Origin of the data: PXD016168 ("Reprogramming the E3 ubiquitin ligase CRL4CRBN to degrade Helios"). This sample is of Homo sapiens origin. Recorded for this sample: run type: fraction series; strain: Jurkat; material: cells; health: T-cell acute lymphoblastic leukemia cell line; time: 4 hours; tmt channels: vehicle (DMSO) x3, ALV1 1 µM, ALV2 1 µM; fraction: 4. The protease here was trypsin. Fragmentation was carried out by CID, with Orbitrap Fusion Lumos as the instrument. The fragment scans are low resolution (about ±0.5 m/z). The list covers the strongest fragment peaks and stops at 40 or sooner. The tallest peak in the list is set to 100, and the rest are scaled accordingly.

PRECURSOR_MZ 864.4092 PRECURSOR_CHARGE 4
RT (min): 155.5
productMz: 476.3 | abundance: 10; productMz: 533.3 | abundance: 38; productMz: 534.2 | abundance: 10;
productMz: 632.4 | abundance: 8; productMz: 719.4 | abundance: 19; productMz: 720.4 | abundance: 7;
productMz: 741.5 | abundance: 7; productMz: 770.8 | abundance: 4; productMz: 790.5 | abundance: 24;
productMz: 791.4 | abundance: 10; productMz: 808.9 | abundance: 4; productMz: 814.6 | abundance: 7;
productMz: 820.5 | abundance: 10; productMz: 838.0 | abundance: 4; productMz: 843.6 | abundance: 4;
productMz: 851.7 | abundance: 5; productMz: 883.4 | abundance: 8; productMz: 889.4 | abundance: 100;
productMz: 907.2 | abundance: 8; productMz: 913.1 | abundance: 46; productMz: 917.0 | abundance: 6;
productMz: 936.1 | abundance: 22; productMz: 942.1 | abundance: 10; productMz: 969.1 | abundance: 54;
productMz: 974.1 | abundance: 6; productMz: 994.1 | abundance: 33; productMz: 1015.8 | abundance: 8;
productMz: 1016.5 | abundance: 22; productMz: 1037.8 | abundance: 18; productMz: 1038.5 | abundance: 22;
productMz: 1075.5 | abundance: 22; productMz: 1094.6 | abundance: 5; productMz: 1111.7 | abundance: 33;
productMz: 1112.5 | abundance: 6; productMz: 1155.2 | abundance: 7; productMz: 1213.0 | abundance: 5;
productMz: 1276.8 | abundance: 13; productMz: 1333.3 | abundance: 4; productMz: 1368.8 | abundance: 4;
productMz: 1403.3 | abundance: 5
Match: [TMT6plex]-EEEEISELQEDDRDQFSDQLASVGMLGR (high)
Theoretical neutral mass: 3453.6045 Da
Precursor mass error: +0.9 ppm
Cleavages seen: 12 of 27
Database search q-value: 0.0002
Fragment matches:
ion	m/z
y4	476.3
y5	533.3
y6	632.4
y7	719.4
y8	790.5
b7	1075.5
b14++	974.1
b15++	1037.8
b16++	1111.7
b17++	1155.2
b18++	1213.0
b19++	1276.8
b20++	1333.3
b21++	1368.8
b22-H2O++	1403.3
y5 iso1	534.2
y7 iso1	720.4
y8 iso1	791.4